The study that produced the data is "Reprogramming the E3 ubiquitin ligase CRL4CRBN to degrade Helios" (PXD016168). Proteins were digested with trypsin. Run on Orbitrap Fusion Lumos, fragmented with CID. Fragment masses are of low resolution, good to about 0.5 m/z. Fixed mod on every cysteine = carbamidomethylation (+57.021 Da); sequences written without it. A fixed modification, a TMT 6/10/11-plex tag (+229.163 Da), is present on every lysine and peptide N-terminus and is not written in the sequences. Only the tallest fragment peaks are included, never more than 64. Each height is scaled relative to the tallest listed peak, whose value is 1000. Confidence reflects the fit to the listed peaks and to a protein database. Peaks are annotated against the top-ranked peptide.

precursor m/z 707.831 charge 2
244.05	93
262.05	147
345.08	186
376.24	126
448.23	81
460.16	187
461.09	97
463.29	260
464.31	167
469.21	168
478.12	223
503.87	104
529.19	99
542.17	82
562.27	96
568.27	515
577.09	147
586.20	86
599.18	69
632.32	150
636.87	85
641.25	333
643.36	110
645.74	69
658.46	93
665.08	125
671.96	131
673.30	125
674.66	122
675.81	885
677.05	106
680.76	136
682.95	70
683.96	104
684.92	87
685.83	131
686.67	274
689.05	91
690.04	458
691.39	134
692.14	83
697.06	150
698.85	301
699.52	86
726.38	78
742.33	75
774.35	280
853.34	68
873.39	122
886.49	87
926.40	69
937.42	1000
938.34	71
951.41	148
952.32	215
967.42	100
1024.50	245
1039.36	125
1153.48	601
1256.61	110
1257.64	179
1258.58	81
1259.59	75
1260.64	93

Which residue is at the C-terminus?
Aspartate, D.

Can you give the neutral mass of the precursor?
1413.647 Da, obtained as 2 × (m/z − 1.00728).

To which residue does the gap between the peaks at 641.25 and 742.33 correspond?
Peak-to-peak difference 101.08; matches threonine (T), residue mass 101.05.

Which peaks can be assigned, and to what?
262.05 = y2 +QD, 478.12 = y4 +SE, 641.25 = y5 +Y, 742.33 = y6 +T, 586.20 = b3 +ELN, 673.30 = b4 +S, 774.35 = b5 +T, 937.42 = b6 +Y, 1024.50 = b7 +S, 1153.48 = b8 +E, 244.05 = y2-18, 460.16 = y4-18, 926.40 = y8-17, 1039.36 = y9-17, 568.27 = b3-18, 698.85 = parent-18^2, 938.34 = b6 iso1

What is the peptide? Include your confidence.
ELNSTYSEQD
ID confidence: near certain

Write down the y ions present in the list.
y2, y4, y5 and y6.